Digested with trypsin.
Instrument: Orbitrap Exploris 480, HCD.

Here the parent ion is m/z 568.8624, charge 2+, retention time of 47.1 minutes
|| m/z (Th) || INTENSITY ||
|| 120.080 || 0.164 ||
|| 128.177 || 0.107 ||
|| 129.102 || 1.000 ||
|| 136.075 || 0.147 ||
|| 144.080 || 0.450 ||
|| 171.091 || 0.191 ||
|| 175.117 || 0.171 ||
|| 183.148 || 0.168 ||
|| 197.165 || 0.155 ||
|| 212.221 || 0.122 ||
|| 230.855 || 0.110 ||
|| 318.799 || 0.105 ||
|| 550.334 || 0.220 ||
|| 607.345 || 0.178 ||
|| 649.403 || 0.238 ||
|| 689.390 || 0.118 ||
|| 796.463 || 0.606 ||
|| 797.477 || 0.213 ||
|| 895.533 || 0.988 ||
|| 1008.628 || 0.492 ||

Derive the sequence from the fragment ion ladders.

Precursor at m/z 568.8624 and 2+, hence neutral mass 1135.710 Da.

y series | from C-terminus | start H2O + H+ (19.018):
y1 175.117: +156.099 = R
y(n) 550.334: +375.217 = residues left unassigned
y(n) 649.403: +99.069 = V
y(n) 796.463: +147.060 = F
y(n) 895.533: +99.070 = V
y(n) 1008.628: +113.095 = L/I
How far from the last y ion to MH+? 128.09 = K

Putting the steps together: KLVFV[gap 375.217]R. This is not a full sequence. I and L are not distinguished.

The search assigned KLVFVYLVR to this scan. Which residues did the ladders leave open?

375.217 = YLV (calculated 375.216)
Total: 1135.712 Da calculated, 1135.710 Da from the precursor.

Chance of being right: 99%
Peak assignments:
* 895.53 = y7
* 796.46 = y6
* 1008.63 = y8
* 649.40 = y5
* 550.33 = y4
* 175.12 = y1
* 120.08 = Imm-F
* 136.08 = Imm-Y